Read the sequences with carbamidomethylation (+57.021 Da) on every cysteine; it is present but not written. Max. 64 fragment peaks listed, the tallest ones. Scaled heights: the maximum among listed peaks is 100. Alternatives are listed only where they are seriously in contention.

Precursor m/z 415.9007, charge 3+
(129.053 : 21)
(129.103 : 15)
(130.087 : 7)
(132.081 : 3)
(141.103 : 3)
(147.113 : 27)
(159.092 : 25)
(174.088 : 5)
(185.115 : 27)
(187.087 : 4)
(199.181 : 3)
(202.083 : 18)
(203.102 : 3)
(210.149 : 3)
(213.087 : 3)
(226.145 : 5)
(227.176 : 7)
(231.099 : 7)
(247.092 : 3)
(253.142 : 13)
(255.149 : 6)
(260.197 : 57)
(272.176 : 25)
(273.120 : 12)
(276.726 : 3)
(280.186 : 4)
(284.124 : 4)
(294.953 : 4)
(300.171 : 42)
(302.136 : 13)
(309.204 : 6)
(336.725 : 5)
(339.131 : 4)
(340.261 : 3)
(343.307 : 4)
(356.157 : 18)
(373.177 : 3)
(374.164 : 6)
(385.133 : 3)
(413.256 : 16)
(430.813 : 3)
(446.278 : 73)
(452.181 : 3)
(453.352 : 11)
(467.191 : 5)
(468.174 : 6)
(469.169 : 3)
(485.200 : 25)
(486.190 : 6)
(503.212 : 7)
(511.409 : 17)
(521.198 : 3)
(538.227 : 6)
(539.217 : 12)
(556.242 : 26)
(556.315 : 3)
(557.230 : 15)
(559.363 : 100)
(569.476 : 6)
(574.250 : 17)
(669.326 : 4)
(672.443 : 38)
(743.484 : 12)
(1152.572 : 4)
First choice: NSATEALLWLK [secure, 99%]
Mods: none | Precursor mass error: +3.0 ppm | Intensity explained: 74% | Bond coverage: 9 of 10 | Order taken from the database: N1-S2
Labelled peaks:
147.11 → y1
260.20 → y2
446.28 → y3
559.36 → y4
280.19 → y4^2
672.44 → y5
336.73 → y5^2
743.48 → y6
202.08 → b2
273.12 → b3
374.16 → b4
503.21 → b5
574.25 → b6
129.10 → y1-18
130.09 → y1-17
356.16 → b4-18
485.20 → b5-18
556.24 → b6-18
669.33 → b7-18
174.09 → a2
199.18 → internal-LL-28
203.10 → internal-TE-28
213.09 → internal-TE-18
227.18 → internal-LL
231.10 → internal-TE
272.18 → internal-LW-28
284.12 → internal-ATE-18
300.17 → internal-LW
302.14 → internal-ATE
413.26 → internal-LLW
159.09 → imm W

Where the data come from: Organism of origin: Homo sapiens. Digestion was done with trypsin. Method used for fragmentation: HCD.